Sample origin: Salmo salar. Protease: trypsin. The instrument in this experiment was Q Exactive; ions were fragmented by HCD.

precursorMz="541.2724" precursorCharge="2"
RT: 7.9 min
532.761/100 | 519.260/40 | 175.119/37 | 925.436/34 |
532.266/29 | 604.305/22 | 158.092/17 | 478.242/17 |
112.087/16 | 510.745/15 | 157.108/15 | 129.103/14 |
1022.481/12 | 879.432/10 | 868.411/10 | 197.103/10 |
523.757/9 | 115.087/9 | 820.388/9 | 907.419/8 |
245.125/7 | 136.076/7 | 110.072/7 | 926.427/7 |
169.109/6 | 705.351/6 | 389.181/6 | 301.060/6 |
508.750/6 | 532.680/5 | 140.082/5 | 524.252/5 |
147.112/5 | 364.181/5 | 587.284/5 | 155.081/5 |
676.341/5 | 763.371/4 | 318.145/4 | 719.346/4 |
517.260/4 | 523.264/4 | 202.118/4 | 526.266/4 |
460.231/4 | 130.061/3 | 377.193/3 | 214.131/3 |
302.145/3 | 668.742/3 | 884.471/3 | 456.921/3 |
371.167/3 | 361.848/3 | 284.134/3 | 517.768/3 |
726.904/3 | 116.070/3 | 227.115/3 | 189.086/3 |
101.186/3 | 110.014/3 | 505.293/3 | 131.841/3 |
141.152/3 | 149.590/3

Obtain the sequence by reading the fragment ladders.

The neutral mass is 1080.530 Da for the 2+ precursor at m/z 541.2724.

From the C-terminus, the y series, with water plus one proton (19.018) as its origin:
y1 175.119: +156.101 = R
y? 604.305: +429.186 = an unread stretch
y? 705.351: +101.046 = T
y? 868.411: +163.060 = Y
y? 925.436: +57.025 = G
The whole peptide (MH+) lies 156.10 above the last y ion, matching R

b series read N-terminus first; origin at a proton (1.007):
b2 214.131: +213.124 = a gap consistent with G + R, or N + V
b3 377.193: +163.062 = Y
b4 478.242: +101.049 = T
b6 676.341: +198.099 = a gap consistent with P + T
b7 763.371: +87.030 = S
b8 820.388: +57.017 = G
b9 907.419: +87.031 = S
Remainder from the last b ion to MH+ minus water: 156.11 = R

These singly charged ions give only part of the sequence: RGYT(198.099 Da)SGSR.

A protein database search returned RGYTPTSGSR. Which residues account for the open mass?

Gap 198.099 -> PT (198.100)
Its calculated mass is 1080.531 Da, and the precursor gives 1080.530.

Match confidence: very strong
Labelled peaks: 532.761 p-NH3 2+, 175.119 y1, 925.436 y9, 532.266 p-H2O 2+, 604.305 y6, 158.092 y1-NH3, 478.242 b4, 112.087 immonium R-NH3, 157.108 y1-H2O, 879.432 a9, 868.411 y8, 197.103 b2-NH3, 820.388 b8, 907.419 b9, 245.125 y2-NH3, 136.076 immonium Y, 705.351 y7, 389.181 y4-NH3, 587.284 y6-NH3, 676.341 b6, 763.371 b7, 460.231 b4-H2O, 377.193 b3, 214.131 b2, 302.145 y3-NH3, 189.086 int. TS